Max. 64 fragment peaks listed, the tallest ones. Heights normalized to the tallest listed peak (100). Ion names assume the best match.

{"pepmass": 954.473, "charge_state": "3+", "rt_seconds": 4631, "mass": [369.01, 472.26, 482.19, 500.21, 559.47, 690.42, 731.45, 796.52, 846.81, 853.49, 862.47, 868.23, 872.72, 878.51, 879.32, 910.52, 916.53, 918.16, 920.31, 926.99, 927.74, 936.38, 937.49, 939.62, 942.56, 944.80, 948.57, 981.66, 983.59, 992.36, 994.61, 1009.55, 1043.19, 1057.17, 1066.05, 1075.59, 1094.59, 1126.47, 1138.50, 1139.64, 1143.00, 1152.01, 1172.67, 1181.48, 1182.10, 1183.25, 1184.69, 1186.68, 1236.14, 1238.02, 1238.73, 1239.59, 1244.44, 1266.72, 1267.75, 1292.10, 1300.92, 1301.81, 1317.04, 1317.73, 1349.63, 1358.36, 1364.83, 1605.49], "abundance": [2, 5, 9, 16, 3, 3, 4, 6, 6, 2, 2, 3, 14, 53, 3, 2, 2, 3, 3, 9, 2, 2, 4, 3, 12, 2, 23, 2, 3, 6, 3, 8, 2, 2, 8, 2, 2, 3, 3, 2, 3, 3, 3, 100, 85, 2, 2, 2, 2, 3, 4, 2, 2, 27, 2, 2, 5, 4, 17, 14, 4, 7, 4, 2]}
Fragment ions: 472.26: a5, 482.19: b5-H2O, 500.21: b5, 559.47: y5, 690.42: y12^2, 731.45: y7, 796.52: y14^2, 862.47: b15^2, 872.72: y23-H2O^3, 878.51: y8, 879.32: y8 isotope, 918.16: b16-H2O^2, 926.99: b16^2, 948.57: precursor-H2O^3, 983.59: b17-H2O^2, 1009.55: y9, 1057.17: b18-H2O^2, 1066.05: b18^2, 1075.59: y18^2, 1094.59: b19^2, 1138.50: y10, 1139.64: y10 isotope, 1152.01: b20^2, 1172.67: y20-H2O^2, 1181.48: y20^2, 1238.02: y21^2, 1266.72: y22^2, 1317.04: y23^2, 1358.36: b24^2, 1364.83: y24-H2O^2
Assignment: DLTGLPDYFFTPDKLEMFGDADLLK - 99%
Modifications: none
Matched intensity: 64%
Backbone bonds with an ion: 14 of 24
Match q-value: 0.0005
From protein: Glycogen synthase (glgA, A0A1M5X2V7)
Protein positions: 181-205
Observed mass: 2860.397 Da

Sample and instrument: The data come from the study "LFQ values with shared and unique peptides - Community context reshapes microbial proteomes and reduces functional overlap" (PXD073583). Sample details: medium: YCFA medium. Proteins were digested with trypsin. The experiment used CID for fragmentation. Fragment m/z values are accurate only to about 0.5.